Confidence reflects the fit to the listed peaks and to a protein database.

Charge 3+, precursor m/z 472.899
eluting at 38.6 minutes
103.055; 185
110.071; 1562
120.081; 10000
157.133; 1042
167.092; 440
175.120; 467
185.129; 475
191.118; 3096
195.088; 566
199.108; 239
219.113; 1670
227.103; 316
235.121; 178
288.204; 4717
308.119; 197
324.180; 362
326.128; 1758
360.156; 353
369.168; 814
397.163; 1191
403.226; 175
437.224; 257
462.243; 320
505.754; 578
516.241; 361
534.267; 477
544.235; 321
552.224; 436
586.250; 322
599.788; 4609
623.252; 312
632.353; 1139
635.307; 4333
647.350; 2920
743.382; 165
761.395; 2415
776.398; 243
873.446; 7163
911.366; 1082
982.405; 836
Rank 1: FAMGHPEPFDLR
Confidence in the match: firm, 99%
Formula: C65H93N17O17S
Calculated monoisotopic mass: 1415.6656 Da
Share of listed intensity explained: 84%
Bond coverage: 10 of 11
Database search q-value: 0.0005
Observed mass: 1415.675 Da
Order not fixed by the main ion series: P8-F9
Matched peaks: H immonium (110.071), F immonium (120.081), GH-28 internal (167.092), y1 (175.120), a2 (191.118), GH internal (195.088), PE-28 internal (199.108), b2 (219.113), PE internal (227.103), HP internal (235.121), y2 (288.204), y5^2+ (324.180), MGH internal (326.128), PFD internal (360.156), AMGH internal (397.163), y3 (403.226), y7^2+ (437.224), y8^2+ (505.754), a5 (516.241), y9^2+ (534.267), b5 (544.235), PEPFD internal (586.250), y10^2+ (599.788), y11^2+ (635.307), y5 (647.350), y6 (776.398), y7 (873.446)

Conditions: Species of origin: Cannabis sativa. The study asks how cadmium and zinc stress affect bast fibre formation in young hemp hypocotyls, and whether silicon protects against them. Plants were grown as control, silicon alone, cadmium, cadmium plus silicon, zinc, and zinc plus silicon, with 4 biological replicates each. Hypocotyl cell wall proteins were extracted in fractions and analysed by proteomics alongside microscopy. Experimental condition: material: hypocotyl; treatment: cadmium + silicon. Cleavage enzyme: trypsin. These are CID spectra acquired on TripleTOF 6600.